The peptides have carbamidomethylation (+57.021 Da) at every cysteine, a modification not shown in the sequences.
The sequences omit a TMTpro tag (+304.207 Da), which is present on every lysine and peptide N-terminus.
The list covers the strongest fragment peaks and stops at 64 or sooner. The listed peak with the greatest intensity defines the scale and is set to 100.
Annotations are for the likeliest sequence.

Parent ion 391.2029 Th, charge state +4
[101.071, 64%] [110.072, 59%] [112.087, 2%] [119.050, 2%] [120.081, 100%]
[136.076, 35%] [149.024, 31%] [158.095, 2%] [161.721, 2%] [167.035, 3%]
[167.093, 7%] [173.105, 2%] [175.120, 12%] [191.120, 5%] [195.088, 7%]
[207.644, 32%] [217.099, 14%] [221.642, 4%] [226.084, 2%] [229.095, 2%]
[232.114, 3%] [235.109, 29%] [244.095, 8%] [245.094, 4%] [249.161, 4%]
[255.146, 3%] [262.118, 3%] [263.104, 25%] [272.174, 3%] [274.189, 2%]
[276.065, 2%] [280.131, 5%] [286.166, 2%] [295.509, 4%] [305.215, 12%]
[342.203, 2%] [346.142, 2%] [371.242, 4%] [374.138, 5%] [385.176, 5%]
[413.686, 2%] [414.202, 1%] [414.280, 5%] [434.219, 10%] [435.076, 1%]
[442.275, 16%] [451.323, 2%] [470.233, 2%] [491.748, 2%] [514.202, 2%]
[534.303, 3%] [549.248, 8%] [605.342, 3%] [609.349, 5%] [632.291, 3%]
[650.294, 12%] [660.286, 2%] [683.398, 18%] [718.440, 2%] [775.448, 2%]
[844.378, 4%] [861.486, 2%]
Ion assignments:
110.072  imm H
112.087  imm R-NH3
136.076  imm Y
158.095  y1-NH3
175.120  y1
221.642  b1++
274.189  y2
305.215  intact tag
385.176  y6-H2O++
413.686  y7-H2O++
414.280  a1
434.219  y3
442.275  b1
470.233  y8-H2O++
549.248  y4
605.342  b2
632.291  y5-H2O
650.294  y5
775.448  b4
844.378  y7
Suggested sequence: HYLGHTDCVR
Posterior probability: 0.99
Molecular formula: C61[13C]7H105N19[15N]2O19S; Share of listed intensity explained: 32%; Cleavages seen: 9 of 9; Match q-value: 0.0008; Measured neutral mass: 1560.782 Da

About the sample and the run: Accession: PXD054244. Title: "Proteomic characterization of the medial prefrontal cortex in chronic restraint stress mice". Species: Mus musculus. Conditions of this sample: material: medial prefrontal cortex. Enzyme used for proteolysis: trypsin. Mass spectrometer used: Orbitrap Fusion Lumos.